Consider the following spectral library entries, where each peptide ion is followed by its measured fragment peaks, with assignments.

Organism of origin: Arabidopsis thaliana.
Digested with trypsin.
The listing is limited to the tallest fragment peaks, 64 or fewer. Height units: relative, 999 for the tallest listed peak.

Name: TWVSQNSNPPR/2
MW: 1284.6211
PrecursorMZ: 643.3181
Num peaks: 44
147.112 51
159.091 44 immonium W
170.059 12
171.075 14
175.118 44 y1+
185.164 10
187.085 134
212.139 17
216.113 23
234.144 95
235.142 56
243.111 10
246.344 10
258.158 12
260.138 450 a2+
263.138 75
270.121 11 b2-H2O+
272.171 45 y2+
288.133 557 b2+
328.431 10
330.140 13 int(SQN)
352.197 86 y3-NH3+
369.223 228 y3+
381.211 153
387.200 50 b3+
410.206 15
465.462 14
466.239 16 y4-NH3+
483.264 50 y4+
538.010 13
570.296 69 y5+
602.777 15
667.311 18 y6-NH3+
684.338 163 y6+
794.364 57
812.402 132 y7+
881.416 18 y8-H2O+
882.407 38 y8-NH3+
899.428 999 y8+
980.491 33 y9-H2O+
982.469 16
998.496 895 y9+
1017.990 14
1172.833 18
Probability: 0.99

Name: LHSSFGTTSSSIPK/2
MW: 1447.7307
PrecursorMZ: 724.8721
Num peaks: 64
147.112 202 y1+
159.112 33
166.060 255
173.128 53 int(SI-CO)
175.118 233
178.133 64
187.144 34
199.071 29
201.122 65 int(SI)
212.102 30
219.150 33
223.155 245 a2+
225.096 121 int(HS)
226.155 198 y2-H2O+
229.109 72
234.123 295
240.097 38
244.165 760 y2+
251.149 995 b2+
253.976 29
256.125 34
258.145 46
320.170 42 b3-H2O+
322.114 38
338.182 169 b3+
343.211 42
348.193 28
358.208 36
376.221 75
377.222 137
407.202 53 b4-H2O+
421.259 39
459.250 153
461.042 37
476.282 45
524.291 77
554.265 44 b5-H2O+
560.276 49
563.242 58
571.310 65
631.337 69
633.335 43
659.323 56 y13-H2O++
668.328 420 y13++
684.437 39
690.354 43
712.344 62 b7-H2O+
715.867 345 p-H2O++
797.903 43
806.333 42
809.441 61
824.358 50
873.412 70
877.466 176 y9+
993.513 45
1024.536 106 y10+
1057.486 52
1074.491 255 b11-H2O+
1092.500 99 b11+
1111.561 236 y11+
1162.570 47
1187.573 248 b12-H2O+
1198.585 999 y12+
1205.575 168 b12+
Probability: 0.99

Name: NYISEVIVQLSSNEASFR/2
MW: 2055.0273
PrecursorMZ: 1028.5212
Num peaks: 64
146.059 22
175.118 72 y1+
201.123 39 int(IS)
211.143 17
217.080 21 int(SE)
226.117 27
229.117 21 int(EV)
233.091 19
250.117 283 a2+
278.112 318 b2+
312.155 29
316.150 56 int(SEV)
322.186 24 y2+
346.177 25
363.203 17 a3+
374.169 44 b3-NH3+
391.193 423 b3+
409.218 113 y3+
411.222 45
429.236 93 int(ISEV)
445.245 21
460.217 18 b4-H2O+
478.230 29 b4+
480.254 95 y4+
490.259 18
528.300 24
575.242 52
589.256 179 b5-H2O+
593.249 20
607.267 62 b5+
609.297 28 y5+
661.327 30
671.304 46
678.345 63 a6+
688.328 66 b6-H2O+
689.308 106 b6-NH3+
706.336 265 b6+
723.340 61 y6+
788.390 19
801.406 26 b7-H2O+
802.400 74 b7-NH3+
810.371 249 y7+
819.423 151 b7+
824.431 18
880.379 22 y8-NH3+
890.483 19
897.401 622 y8+
901.475 49
918.499 24 b8+
988.537 19
1010.483 492 y9+
1036.588 20
1121.517 102 y10-NH3+
1138.544 829 y10+
1220.599 54 y11-NH3+
1237.610 948 y11+
1334.678 27
1350.693 999 y12+
1432.706 38
1449.759 365 y13+
1578.798 160 y14+
1647.843 48
1665.834 664 y15+
1778.919 79 y16+
Probability: 0.99